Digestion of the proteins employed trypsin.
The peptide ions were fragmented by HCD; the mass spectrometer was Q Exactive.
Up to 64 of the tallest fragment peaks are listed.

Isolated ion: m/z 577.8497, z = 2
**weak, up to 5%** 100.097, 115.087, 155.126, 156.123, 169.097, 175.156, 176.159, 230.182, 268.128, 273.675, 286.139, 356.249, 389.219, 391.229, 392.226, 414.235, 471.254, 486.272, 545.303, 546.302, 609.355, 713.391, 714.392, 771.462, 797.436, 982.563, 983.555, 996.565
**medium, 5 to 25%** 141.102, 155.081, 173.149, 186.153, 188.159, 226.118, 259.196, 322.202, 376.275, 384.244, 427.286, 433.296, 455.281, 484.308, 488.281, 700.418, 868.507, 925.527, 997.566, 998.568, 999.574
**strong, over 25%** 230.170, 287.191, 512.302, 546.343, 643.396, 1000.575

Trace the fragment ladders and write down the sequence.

With m/z 577.8497 and charge 2+, the precursor has a neutral mass of 1153.685 Da.

Starting from water plus a proton (19.018), the y series reads from the C-terminus:
y1 376.275: +357.257 = K(+229.16)
y2 433.296: +57.021 = G
y3 546.343: +113.047 = P(+15.99)
y4 643.396: +97.053 = P
y5 700.418: +57.022 = G
y7 868.507: +168.089 = a mass that would fit A + P
Delta (MH+ - last y): 286.19 = G with the terminal +229.16

b ladder as read from the N-terminus, with a proton (1.007) as the base:
b1 287.191: +286.184 = G with the terminal +229.16
b2 384.244: +97.053 = P
b3 455.281: +71.037 = A
b4 512.302: +57.021 = G
b5 609.355: +97.053 = P
Last b ion to MH+ minus water: 527.33 = an open gap

The matching sequence is [+229.1629]-GPAGPP[+15.9949]GK[+229.1629], which has a calculated mass of 1153.686 Da.

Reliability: 90%
Interpreted peaks: 141.102: internal PA-CO; 155.081: internal GP; 169.097: internal PA; 226.118: internal PAG; 230.170: whole tag; 259.196: a1; 268.128: internal GPP[+15.9949]; 287.191: b1; 322.202: y4++; 356.249: a2; 376.275: y1; 384.244: b2; 427.286: a3; 433.296: y2; 455.281: b3; 484.308: a4; 512.302: b4; 546.343: y3; 609.355: b5; 643.396: y4; 700.418: y5; 868.507: y7